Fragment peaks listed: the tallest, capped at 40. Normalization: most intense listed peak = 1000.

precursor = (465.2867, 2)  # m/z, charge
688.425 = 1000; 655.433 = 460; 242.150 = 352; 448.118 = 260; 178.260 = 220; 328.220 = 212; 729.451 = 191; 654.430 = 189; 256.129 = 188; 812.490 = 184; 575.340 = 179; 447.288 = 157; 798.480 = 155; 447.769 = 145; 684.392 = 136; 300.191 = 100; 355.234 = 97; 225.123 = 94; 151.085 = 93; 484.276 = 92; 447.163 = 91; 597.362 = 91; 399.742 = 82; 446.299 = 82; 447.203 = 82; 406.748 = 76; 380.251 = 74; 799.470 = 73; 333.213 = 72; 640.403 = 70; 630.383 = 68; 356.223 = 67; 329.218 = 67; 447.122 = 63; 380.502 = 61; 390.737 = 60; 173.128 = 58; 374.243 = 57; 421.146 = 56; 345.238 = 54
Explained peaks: {"b2-NH3": 225.123, "b2": 242.150, "int. LSK": 329.218, "y3": 333.213, "b3": 355.234, "y7-H2O++": 399.742, "b7++": 406.748, "y4": 446.299, "b4": 484.276, "y5": 575.340, "b5": 597.362, "b6": 684.392, "y6": 688.425, "b7": 812.490}
Proposed peptides:
1. LQLELSKV (prob. 99%)
Mods: none; Precursor error: -0.5 ppm; Share of listed intensity explained: 44%; Bond coverage: 6 of 7; Source protein: Prelamin-A/C (LMNA, P02545); Protein positions: 102-109; Observed mass: 928.559 Da

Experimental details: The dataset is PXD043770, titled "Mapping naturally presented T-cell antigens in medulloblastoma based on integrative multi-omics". The sample is from Homo sapiens. The experiment did not involve protease digestion of the sample. Spectra were acquired by CID fragmentation; the instrument was Orbitrap Fusion Lumos.